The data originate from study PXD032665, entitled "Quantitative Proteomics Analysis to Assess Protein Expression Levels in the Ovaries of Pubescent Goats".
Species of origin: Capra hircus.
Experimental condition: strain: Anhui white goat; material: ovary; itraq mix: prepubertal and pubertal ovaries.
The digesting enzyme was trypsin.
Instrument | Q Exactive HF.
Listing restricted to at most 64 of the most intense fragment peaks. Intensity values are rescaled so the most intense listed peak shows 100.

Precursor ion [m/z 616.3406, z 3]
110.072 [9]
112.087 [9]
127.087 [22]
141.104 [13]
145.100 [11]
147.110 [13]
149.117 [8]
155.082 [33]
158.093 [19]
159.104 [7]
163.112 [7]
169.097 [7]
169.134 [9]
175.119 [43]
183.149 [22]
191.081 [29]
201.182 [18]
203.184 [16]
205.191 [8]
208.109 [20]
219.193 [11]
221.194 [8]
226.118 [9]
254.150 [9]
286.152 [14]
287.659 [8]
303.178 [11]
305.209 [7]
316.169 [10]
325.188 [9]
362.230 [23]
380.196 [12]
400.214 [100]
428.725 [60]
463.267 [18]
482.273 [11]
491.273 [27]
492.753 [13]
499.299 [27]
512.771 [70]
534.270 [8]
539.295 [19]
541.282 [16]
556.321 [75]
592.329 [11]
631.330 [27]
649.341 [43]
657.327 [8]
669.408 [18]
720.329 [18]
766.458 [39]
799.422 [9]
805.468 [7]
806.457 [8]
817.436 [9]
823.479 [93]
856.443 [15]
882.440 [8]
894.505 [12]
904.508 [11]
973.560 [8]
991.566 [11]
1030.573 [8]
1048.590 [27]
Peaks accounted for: no assignments
Rank 1: not identified